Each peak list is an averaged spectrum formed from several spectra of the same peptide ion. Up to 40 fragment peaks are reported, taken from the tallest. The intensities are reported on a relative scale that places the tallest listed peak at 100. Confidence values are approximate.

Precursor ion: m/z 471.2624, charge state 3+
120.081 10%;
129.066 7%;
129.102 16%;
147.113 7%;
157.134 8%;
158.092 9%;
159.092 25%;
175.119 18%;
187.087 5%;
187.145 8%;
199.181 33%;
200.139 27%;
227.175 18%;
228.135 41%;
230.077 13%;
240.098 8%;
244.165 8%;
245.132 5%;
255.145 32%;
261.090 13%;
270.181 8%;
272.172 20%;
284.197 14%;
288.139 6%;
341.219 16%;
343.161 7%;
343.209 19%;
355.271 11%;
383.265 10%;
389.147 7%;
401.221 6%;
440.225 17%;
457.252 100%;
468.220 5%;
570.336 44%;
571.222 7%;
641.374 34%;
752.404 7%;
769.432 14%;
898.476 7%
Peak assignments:
175.119 y1
272.172 y2
343.209 y3
457.252 y4
570.336 y5
641.374 y6
769.432 y7
898.476 y8
227.175 b2
284.197 b3
383.265 b4
158.092 y1-NH3
255.145 y2-NH3
440.225 y4-NH3
752.404 y7-NH3
199.181 a2
355.271 a4
200.139 int(IN-CO)
228.135 int(IN)
261.090 int(ME)
270.181 int(LGV)
288.139 int(GVM)
389.147 int(MEQ)
401.221 int(LGVM)
Hits: {"ILGVMEQAINAPR": "almost certain"}
Intensity explained: 77%
Protein: Polyribonucleotide nucleotidyltransferase (pnp, P05055)
Residues: 533-545
Protein's organism: Escherichia coli

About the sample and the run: Sample organism: Escherichia coli. Fragmentation was carried out by HCD.